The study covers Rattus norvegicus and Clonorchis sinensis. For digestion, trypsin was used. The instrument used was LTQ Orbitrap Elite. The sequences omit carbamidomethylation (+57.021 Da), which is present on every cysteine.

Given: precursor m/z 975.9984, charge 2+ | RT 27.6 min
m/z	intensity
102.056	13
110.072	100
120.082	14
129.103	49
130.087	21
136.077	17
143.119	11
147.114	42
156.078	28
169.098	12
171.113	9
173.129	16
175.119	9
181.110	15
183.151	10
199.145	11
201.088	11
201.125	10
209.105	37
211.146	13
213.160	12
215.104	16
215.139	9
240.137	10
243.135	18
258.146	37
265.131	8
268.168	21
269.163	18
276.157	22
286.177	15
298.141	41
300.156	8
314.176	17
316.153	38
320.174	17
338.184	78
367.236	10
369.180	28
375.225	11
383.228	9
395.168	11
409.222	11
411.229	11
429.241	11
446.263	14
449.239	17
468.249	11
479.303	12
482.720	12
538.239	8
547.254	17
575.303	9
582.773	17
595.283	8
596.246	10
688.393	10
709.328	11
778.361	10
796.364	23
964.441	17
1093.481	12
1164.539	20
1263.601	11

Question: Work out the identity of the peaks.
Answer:
110.072 Imm-H
338.184 b3+
129.103 y1-H2O+
147.114 y1+
298.141 internal PAE
258.146 y2-H2O+
209.105 internal HA
369.180 internal PAEA
796.364 b8+
276.157 y2+
130.087 y1-NH3+
1164.539 b12+
243.135 internal LE
964.441 b10+
320.174 b3-H2O+
547.254 b11++
582.773 b12++
173.129 a2+
181.110 internal HA-CO
446.263 y4+
102.056 Imm-E
1093.481 b11+
213.160 internal VL
169.098 internal PA
143.119 internal AV-CO
409.222 b4+
1263.601 b13+
201.088 internal AE
395.168 internal HAGE
468.249 internal PAEAV
709.328 b7+
375.225 y3+
429.241 y4-NH3+
688.393 y6+
778.361 b8-H2O+
201.125 b2+
171.113 internal AV
215.139 internal LE-CO
575.303 y5+
595.283 b6+
538.239 b11-H2O++
300.156 internal EAV

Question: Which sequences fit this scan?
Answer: TVHAGENSPAEAVLEAVEK
Confidence in the match: firm

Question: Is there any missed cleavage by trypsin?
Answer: No missed cleavages.

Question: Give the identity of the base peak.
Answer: It is Imm-H at m/z 110.072: the immonium ion of histidine.